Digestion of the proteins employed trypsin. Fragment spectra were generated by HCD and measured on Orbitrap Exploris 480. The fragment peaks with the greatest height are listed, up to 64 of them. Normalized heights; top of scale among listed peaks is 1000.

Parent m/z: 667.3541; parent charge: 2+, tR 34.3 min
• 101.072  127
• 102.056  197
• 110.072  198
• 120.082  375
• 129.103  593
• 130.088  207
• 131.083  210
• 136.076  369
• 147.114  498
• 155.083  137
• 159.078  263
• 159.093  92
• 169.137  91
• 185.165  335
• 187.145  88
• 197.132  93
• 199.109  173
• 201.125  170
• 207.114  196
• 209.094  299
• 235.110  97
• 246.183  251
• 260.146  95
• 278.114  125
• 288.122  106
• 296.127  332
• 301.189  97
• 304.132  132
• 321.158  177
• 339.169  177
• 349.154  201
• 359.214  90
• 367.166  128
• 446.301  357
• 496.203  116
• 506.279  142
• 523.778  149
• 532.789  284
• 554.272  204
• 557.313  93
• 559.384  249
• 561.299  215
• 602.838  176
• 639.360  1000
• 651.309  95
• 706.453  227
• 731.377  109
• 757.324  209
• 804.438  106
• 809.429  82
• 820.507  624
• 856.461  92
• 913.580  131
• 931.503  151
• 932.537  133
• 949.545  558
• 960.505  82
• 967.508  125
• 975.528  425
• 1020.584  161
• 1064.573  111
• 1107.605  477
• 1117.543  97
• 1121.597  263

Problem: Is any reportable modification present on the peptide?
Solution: No modifications to list.

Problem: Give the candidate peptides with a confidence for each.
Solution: EPSAENFLSLVK 99%

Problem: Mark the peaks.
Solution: 820.507 [y7], 129.103 [y1-H2O], 949.545 [y8], 147.114 [y1], 1107.605 [y10], 120.082 [immonium F], 446.301 [y4], 296.127 [b3-H2O], 209.094 [b2-H2O], 159.078 [internal SA], 246.183 [y2], 559.384 [y5], 706.453 [y6], 131.083 [internal SA-CO], 757.324 [b7-H2O], 130.088 [y1-NH3], 102.056 [a1], 602.838 [y11^2], 199.109 [a2], 201.125 [internal LS], 1020.584 [y9], 367.166 [b4-H2O], 496.203 [b5-H2O], 288.122 [internal SAE]